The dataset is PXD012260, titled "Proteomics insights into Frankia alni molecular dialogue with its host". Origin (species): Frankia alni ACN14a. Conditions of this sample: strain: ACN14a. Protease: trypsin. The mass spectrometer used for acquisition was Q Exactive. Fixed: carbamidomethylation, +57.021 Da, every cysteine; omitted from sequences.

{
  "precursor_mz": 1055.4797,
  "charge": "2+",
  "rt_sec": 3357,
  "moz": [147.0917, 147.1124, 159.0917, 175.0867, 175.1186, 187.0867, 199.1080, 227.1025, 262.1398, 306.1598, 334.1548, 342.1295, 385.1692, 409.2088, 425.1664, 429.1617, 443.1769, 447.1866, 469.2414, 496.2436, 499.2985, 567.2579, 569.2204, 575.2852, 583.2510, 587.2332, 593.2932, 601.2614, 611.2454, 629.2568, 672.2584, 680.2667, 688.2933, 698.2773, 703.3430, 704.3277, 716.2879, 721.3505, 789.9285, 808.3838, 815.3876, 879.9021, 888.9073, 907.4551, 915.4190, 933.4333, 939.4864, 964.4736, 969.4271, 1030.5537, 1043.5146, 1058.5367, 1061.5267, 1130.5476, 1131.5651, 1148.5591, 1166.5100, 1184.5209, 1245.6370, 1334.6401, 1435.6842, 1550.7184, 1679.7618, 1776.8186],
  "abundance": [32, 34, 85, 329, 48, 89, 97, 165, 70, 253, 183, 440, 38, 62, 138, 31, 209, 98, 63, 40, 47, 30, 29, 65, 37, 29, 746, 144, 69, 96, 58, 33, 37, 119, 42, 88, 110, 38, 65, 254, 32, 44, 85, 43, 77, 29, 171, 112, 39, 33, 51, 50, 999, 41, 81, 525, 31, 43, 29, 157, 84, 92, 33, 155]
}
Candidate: FWPEDTWSPGVSQPSFDK
Certainty: almost certain
Other possibilities: nothing close
Modified residues: none
Chemical formula: C99H132N22O30
Calculated monoisotopic mass: 2108.9480 Da
Error: -1.5 ppm
Matched intensity: 74%
Bonds covered: 16 of 17
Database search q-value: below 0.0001
Assigned peaks: y10 at 1061.53, y5 at 593.29, y11 at 1148.56, int(PED) at 342.13, y7 at 808.38, a2 at 306.16, int(PEDT) at 443.18, b2 at 334.15, int(PE) at 227.10, y12 at 1334.64, y16 at 1776.82, y9 at 964.47, int(PEDTWS) at 716.29, int(PSFD) at 447.19, int(PE-CO) at 199.11, int(PEDTW) at 629.26, y14 at 1550.72, y6-NH3 at 704.33, y16++ at 888.91, imm W at 159.09, y13 at 1435.68, y2 at 262.14, y5-H2O at 575.29, int(PGVSQ) at 469.24, y3 at 409.21, y10-H2O at 1043.51, y16-H2O++ at 879.90, y8 at 907.46, y6-H2O at 703.34, y11-H2O at 1130.55, y4 at 496.24, y6 at 721.35, y1 at 147.11, y15 at 1679.76